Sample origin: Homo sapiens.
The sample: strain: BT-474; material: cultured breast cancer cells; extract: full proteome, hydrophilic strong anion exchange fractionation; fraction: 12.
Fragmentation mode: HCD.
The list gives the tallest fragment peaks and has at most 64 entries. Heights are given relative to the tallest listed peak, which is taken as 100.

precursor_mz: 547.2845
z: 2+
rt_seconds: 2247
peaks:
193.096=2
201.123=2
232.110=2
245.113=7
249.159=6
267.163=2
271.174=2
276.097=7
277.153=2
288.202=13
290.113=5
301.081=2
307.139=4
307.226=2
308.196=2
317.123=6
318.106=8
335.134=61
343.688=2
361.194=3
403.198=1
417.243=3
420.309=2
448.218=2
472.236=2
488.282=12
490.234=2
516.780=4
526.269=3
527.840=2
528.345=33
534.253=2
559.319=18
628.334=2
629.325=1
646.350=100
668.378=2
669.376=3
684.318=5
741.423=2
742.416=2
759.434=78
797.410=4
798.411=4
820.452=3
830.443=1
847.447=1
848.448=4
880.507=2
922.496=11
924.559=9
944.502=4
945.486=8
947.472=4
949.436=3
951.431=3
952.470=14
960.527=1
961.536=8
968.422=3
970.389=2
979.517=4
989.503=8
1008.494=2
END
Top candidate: NGYISAAELR
Confidence: secure
Modified residues: none
Molecular formula: C47H76N14O16
Calculated mass: 1092.5564 Da
Peak labels: 288.202 [y2+] | 417.243 [y3+] | 488.282 [y4+] | 559.319 [y5+] | 646.350 [y6+] | 759.434 [y7+] | 922.496 [y8+] | 979.517 [y9+] | 335.134 [b3+] | 448.218 [b4+] | 271.174 [y2-NH3+] | 628.334 [y6-H2O+] | 629.325 [y6-NH3+] | 741.423 [y7-H2O+] | 317.123 [b3-H2O+] | 318.106 [b3-NH3+] | 307.139 [a3+] | 201.123 [IS internal] | 249.159 [YI-CO internal] | 277.153 [YI internal]